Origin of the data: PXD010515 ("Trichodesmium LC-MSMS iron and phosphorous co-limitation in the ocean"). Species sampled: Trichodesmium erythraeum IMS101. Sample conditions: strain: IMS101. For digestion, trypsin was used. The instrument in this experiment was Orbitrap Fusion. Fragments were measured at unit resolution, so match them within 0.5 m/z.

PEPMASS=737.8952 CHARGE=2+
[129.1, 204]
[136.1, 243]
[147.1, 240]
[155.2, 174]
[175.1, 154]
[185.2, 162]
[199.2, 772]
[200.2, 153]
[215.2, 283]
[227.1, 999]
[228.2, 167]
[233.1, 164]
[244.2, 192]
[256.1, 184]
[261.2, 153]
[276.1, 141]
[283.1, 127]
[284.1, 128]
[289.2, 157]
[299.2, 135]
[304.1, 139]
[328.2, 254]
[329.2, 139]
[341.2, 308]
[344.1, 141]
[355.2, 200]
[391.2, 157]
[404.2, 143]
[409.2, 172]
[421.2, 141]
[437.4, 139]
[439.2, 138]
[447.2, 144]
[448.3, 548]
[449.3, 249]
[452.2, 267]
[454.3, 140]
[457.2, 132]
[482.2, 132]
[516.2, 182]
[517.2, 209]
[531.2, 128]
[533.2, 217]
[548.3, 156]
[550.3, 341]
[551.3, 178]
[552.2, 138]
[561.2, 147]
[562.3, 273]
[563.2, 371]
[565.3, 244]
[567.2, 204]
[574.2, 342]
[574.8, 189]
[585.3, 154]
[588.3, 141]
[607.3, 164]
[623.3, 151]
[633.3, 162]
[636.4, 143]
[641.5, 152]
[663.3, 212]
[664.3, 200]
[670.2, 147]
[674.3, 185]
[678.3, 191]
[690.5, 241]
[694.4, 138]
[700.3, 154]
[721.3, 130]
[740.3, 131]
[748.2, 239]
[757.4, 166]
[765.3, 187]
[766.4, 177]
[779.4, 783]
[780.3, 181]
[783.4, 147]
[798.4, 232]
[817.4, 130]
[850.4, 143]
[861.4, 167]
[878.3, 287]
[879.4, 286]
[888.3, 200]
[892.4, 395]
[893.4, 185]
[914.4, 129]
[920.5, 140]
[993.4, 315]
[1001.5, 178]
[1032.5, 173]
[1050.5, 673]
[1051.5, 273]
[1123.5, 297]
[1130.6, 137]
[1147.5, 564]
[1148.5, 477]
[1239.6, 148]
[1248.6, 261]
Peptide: ILTPGTLTDDGMLK
How sure: 0.99
Alternatives: nothing close
Formula: C64H111N15O22S; Monoisotopic mass: 1473.7749 Da; Precursor mass error: +0.7 ppm; Share of listed intensity explained: 39%; Cleavages seen: 11 of 13; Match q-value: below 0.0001; From protein: DNA mismatch repair protein MutS (mutS, Q10YG4); Location: 145-158; Protein's organism: Trichodesmium erythraeum; Precursor neutral mass: 1473.776 Da
Fragment matches: 227.1 b2; 779.4 y7; 199.2 a2; 1050.5 y10; 1147.5 y11; 448.3 y4; 1148.5 y11 M+1; 892.4 y8; 563.2 y5; 574.2 y11++; 993.4 y9; 1051.5 y10 M+1; 1248.6 y12; 328.2 b3; 565.3 b6-H2O; 147.1 y1; 678.3 y6; 893.4 y8 M+1; 780.3 y7 M+1; 1032.5 y10-H2O; 391.2 y3; 454.3 a5; 482.2 b5